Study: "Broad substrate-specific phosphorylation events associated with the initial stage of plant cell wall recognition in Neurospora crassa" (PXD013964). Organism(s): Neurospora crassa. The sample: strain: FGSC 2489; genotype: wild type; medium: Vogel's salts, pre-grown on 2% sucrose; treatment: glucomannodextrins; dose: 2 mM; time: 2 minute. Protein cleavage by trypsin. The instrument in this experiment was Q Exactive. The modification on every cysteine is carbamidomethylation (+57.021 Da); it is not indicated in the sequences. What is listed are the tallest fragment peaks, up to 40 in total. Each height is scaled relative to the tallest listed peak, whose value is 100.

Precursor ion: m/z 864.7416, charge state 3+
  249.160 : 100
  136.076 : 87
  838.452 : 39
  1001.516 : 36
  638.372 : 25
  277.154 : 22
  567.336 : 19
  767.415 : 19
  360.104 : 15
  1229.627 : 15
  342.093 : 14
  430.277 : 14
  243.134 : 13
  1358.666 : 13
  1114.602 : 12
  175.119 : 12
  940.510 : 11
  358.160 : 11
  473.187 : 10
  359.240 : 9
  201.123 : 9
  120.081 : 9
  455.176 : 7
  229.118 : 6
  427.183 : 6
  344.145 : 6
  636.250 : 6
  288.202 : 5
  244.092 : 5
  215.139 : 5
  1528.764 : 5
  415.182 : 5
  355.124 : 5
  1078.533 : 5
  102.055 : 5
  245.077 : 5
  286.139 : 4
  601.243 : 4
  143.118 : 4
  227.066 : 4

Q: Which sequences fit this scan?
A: YIEDDLEADGLEDLYAEAHAAIR, 0.99

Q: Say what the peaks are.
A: [(249.160, "a2"), (136.076, "imm Y"), (838.452, "y8"), (1001.516, "y9"), (638.372, "y6"), (277.154, "b2"), (567.336, "y5"), (767.415, "y7"), (360.104, "internal EDD"), (1229.627, "y11"), (342.093, "internal EDD-18"), (430.277, "y4"), (243.134, "internal IE"), (1358.666, "y12"), (1114.602, "y10"), (175.119, "y1"), (358.160, "internal IED"), (473.187, "internal IEDD"), (359.240, "y3"), (201.123, "internal DL-28"), (229.118, "internal DL"), (344.145, "internal DDL"), (636.250, "b5"), (288.202, "y2"), (244.092, "internal ADG"), (215.139, "internal IE-28"), (1528.764, "y14"), (415.182, "internal DGLE"), (102.055, "imm E"), (245.077, "internal ED"), (286.139, "internal DGL"), (227.066, "internal ED-18")]

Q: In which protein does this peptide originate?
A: Large ribosomal subunit protein uL18 (rpl-5, O59953), residues 229 to 251.

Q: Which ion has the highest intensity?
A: The peak at m/z 249.160 belongs to a2, i.e. the first 2 residues (YI), charge 1+, minus CO.

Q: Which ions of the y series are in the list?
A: y1, y2, y3, y4, y5, y6, y7, y8, y9, y10, y11, y12 and y14.